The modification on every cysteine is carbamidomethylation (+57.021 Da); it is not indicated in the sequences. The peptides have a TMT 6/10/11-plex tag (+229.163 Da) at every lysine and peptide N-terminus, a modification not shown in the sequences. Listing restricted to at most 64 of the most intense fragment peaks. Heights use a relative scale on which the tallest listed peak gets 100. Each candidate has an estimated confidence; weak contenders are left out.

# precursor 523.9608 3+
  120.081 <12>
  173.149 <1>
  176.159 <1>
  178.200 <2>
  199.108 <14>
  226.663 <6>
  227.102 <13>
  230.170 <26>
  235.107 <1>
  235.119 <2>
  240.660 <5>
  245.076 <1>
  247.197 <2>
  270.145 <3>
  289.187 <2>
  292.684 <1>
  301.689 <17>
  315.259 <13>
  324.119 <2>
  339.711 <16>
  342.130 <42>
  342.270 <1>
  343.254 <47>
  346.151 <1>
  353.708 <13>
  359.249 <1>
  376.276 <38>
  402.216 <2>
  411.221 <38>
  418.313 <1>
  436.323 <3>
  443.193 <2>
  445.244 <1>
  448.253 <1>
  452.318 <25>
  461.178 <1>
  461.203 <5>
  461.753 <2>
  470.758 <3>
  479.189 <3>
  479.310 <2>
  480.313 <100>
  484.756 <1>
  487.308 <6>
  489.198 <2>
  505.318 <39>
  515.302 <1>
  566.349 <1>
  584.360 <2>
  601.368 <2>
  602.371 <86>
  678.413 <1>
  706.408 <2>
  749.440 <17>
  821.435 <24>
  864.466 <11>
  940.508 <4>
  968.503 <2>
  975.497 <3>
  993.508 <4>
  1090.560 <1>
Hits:
  LHPEDFPEK, secure
Modified residues: only the fixed ones
Precursor error: +0.1 ppm
Bonds covered: 8 of 8
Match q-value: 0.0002
Protein match: NADH dehydrogenase [ubiquinone] 1 subunit C2 (Ndufc2, Q9CQ54)
Taxon: Mus musculus
Order not shown by the fragments: none
Peak identities:
376.276,y1 +K
505.318,y2 +E
602.371,y3 +P
301.689,y3++
749.440,y4 +F
864.466,y5 +D
993.508,y6 +E
1090.560,y7 +P
343.254,b1 +L
480.313,b2 +H
240.660,b2++
289.187,b3++ +P
706.408,b4 +E
353.708,b4++
821.435,b5 +D
411.221,b5++
968.503,b6 +F
484.756,b6++
359.249,y1-NH3
487.308,y2-H2O
584.360,y3-H2O
292.684,y3-H2O++
975.497,y6-H2O
402.216,b5-H2O++
315.259,a1
452.318,a2
678.413,a4
940.508,a6
199.108,internal PE-CO
227.102,internal PE
235.119,internal HP
245.076,internal ED
324.119,internal PED-H2O
342.130,internal PED
479.189,internal HPED
489.198,internal PEDF
120.081,imm. F
230.170,whole tag

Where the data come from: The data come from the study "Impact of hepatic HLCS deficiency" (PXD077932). organism=Mus musculus. Sample details: run type: fraction series; material: liver; genotype: Hlcs floxed; time: 24 h fasted; tmt mix: eGFP-injected control and iCre-injected Hlcs liver knockout; fraction: 1. The proteins were cleaved with trypsin. Peptides were fragmented with HCD and the spectra were recorded on Orbitrap Fusion Lumos.